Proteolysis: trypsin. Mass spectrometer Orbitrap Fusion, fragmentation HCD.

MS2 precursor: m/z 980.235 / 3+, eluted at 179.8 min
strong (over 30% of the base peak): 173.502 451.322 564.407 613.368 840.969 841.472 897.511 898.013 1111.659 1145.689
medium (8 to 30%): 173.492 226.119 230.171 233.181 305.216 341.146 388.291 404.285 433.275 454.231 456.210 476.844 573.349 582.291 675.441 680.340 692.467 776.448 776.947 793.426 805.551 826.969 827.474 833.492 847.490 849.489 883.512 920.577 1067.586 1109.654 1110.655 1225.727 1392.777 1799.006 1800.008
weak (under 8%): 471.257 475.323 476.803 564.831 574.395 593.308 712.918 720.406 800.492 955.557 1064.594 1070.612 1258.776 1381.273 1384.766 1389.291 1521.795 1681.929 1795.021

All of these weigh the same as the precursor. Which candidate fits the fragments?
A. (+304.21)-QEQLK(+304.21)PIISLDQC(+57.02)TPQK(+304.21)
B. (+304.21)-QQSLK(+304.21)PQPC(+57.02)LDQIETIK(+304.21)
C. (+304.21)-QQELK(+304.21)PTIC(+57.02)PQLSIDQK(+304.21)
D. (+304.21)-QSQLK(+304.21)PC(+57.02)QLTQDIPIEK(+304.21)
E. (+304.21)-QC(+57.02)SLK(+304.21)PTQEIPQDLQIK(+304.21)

E, peptide (+304.21)-QC(+57.02)SLK(+304.21)PTQEIPQDLQIK(+304.21).

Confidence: 99%
Fragment assignments:
- int(PQ), 226.119
- tag ion, 305.216
- int(PQD), 341.146
- b1, 433.275
- y1, 451.322
- int(IPQD), 454.231
- int(PTQE), 456.210
- y2, 564.407
- y7-NH3^2, 564.831
- y7^2, 573.349
- int(PQDLQ), 582.291
- b2, 593.308
- b5^2, 613.368
- y3-NH3, 675.441
- b3, 680.340
- y3, 692.467
- b8^2, 776.448
- b8^2+i, 776.947
- b4, 793.426
- y4, 805.551
- b9^2, 840.969
- b9^2+i, 841.472
- b10^2, 897.511
- b10^2+i, 898.013
- y5, 920.577
- b13^2, 1067.586
- y7, 1145.689
- b5, 1225.727
- y8, 1258.776